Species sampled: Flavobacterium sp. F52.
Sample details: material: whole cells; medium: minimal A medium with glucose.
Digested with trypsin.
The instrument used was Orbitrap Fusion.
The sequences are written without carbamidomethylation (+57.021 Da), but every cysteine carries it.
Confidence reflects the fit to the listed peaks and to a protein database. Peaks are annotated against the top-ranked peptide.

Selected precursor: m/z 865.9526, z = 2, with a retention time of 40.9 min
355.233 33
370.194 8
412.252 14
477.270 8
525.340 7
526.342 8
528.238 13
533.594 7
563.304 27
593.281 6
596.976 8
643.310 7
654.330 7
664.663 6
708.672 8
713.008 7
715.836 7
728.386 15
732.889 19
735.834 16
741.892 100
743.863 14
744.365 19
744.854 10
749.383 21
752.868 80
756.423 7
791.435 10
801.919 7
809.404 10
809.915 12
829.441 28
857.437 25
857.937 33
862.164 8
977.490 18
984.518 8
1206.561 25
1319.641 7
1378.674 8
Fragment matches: 563.304 (y5), 749.383 (y6), 977.490 (y8), 1206.561 (y10), 1319.641 (y11), 752.868 (y13(2+)), 809.404 (y14(2+)), 355.233 (b3), 412.252 (b4), 525.340 (b5), 743.863 (y13-H2O(2+)), 744.365 (y13-NH3(2+)), 857.437 (precursor-NH3(2+)), 857.937 (precursor-NH3(2+)+i)
Putative IDs: {"LLQGLNDIDWSESIK": 0.99}
Chemical formula: C77H123N19O26
Calculated monoisotopic mass: 1729.8887 Da
Mass error: +1.1 ppm
Intensity explained: 49%
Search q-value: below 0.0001
Precursor neutral mass: 1729.891 Da
Stretches of unproven order: N6-D7, I8-D9, S11-K15